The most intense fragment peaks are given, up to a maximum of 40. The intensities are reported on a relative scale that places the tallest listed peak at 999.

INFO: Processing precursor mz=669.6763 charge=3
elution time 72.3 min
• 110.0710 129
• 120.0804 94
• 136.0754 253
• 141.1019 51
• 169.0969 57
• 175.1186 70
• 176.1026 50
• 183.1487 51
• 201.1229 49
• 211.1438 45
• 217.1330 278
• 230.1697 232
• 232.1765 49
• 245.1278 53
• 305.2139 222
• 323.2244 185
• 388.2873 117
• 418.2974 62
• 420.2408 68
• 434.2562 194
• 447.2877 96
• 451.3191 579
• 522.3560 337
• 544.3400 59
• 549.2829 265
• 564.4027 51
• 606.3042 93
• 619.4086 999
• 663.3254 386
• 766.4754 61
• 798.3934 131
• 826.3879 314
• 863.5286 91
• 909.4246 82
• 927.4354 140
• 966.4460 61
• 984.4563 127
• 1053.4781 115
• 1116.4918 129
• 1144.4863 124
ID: (tmtpro)-EN(deam)GGYTGC(cam)PFPAK(tmtpro) (near certain)
Mods: a TMTpro tag on the N-terminus, deamidation on N2, carbamidomethylation on C8 and a TMTpro tag on K13 | Molecular formula: C77[13C]14H137N17[15N]4O27S | Error: +0.3 ppm | Intensity explained: 78% | Backbone bonds with an ion: 12 of 12 | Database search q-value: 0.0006 | From protein: Putative helicase MOV-10 (Mov10, P23249) | Residues: 941-953 | Protein's organism: Mus musculus | Observed mass: 2006.007 Da
Matched peaks: 451.3191 = y(1) | 522.3560 = y(2) | 619.4086 = y(3) | 766.4754 = y(4) | 863.5286 = y(5) | 434.2562 = b(1) | 549.2829 = b(2) | 606.3042 = b(3) | 663.3254 = b(4) | 826.3879 = b(5) | 927.4354 = b(6) | 984.4563 = b(7) | 1144.4863 = b(8) | 909.4246 = b(6)-H2O | 966.4460 = b(7)-H2O | 798.3934 = a(5) | 1116.4918 = a(8) | 141.1019 = int. PA-CO | 169.0969 = int. PA | 217.1330 = int. PF-CO | 245.1278 = int. PF | 120.0804 = imm(F) | 136.0754 = imm(Y) | 305.2139 = intact tag

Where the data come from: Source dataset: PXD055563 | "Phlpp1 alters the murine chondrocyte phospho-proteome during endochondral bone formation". Sampled organism(s): Mus musculus. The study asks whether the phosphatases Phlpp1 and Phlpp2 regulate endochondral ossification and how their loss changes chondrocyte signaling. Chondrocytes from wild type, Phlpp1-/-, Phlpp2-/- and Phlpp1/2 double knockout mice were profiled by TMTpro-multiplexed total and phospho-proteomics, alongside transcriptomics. The sample: material: chondrocytes; extract: total protein (unenriched); fraction: 12. Proteins were digested with trypsin. The mass spectrometer was Orbitrap Fusion Lumos.